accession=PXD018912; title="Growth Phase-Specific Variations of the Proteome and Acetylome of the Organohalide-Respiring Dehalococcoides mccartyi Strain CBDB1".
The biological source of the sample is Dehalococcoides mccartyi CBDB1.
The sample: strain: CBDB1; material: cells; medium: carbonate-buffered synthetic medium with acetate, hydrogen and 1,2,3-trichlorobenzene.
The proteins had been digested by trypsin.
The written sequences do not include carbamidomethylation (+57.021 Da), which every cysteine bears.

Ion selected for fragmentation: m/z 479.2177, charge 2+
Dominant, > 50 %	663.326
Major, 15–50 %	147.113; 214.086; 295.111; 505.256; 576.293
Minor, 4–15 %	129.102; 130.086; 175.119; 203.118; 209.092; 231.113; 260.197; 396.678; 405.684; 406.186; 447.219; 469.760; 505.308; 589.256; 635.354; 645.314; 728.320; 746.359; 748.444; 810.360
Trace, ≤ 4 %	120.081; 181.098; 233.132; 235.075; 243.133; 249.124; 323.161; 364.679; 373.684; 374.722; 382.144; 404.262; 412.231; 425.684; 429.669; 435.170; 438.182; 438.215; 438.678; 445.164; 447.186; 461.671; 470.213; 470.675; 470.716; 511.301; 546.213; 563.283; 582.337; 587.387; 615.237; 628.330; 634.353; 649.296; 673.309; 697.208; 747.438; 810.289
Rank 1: FM(ox)SAVCAR
Confidence: 99%
Modifications: oxidation on M2; Elemental formula: C39H64N12O12S2; Calculated mass: 956.4208 Da; Precursor error: +0.0 ppm; Matched intensity: 53%; Bond coverage: 6 of 7; Order taken from the database: C6-A7
Ions assigned:
175.12 y1
406.19 y3
505.26 y4
576.29 y5
663.33 y6
810.36 y7
405.68 y7^2+
295.11 b2
382.14 b3
645.31 y6-H2O
323.16 y6-H2O^2+
746.36 y7-CH4SO
373.68 y7-CH4SO^2+
396.68 y7-H2O^2+
231.11 b2-CH4SO
435.17 b4-H2O
447.22 precursor-CH4SO^2+
470.21 precursor-H2O^2+
235.08 M(ox)S internal
120.08 F immonium
470.72 precursor-H2O^2+ isotope